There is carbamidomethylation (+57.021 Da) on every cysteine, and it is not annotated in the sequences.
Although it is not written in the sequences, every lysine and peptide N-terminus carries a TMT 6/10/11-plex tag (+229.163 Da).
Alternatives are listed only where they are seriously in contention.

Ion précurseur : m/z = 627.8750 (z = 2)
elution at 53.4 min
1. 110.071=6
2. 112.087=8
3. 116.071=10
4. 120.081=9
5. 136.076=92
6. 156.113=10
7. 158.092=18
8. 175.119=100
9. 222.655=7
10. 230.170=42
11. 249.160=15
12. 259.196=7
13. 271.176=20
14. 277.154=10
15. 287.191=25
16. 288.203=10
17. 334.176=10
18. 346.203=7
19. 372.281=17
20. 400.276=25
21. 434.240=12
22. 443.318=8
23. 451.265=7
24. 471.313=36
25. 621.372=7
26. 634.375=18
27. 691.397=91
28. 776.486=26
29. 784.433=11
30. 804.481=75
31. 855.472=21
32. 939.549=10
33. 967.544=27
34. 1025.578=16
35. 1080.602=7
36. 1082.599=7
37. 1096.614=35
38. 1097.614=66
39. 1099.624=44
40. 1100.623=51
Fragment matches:
175.119 y(1) +R
288.203 y(2) +L
451.265 y(3) +Y
621.372 y(5) +GL
784.433 y(6) +Y
855.472 y(7) +A
287.191 b(1) +G
400.276 b(2) +L
471.313 b(3) +A
634.375 b(4) +Y
691.397 b(5) +G
804.481 b(6) +L
967.544 b(7) +Y
158.092 y(1)-NH3
271.176 y(2)-NH3
434.240 y(3)-NH3
259.196 a(1)
372.281 a(2)
443.318 a(3)
776.486 a(6)
939.549 a(7)
249.160 internal LY-CO
277.154 internal LY
334.176 internal YGL
112.087 immonium R-NH3
136.076 immonium Y
230.170 tag ion
Likeliest peptide: GLAYGLYLR (firm, 99%)
Modifications: only the fixed ones; Molecular formula: C57[13C]4H96N13[15N]O14; Calculated mass: 1253.7335 Da; Error: +1.6 ppm; Backbone bonds with an ion: 8 of 8; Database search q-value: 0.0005; Residues the ladder does not order: none

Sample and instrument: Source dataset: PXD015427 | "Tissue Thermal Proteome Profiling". The sample was sourced from Rattus norvegicus. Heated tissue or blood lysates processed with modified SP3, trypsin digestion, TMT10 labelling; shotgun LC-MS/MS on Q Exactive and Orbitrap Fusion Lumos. Protein digestion was performed with trypsin. Fragmentation by HCD.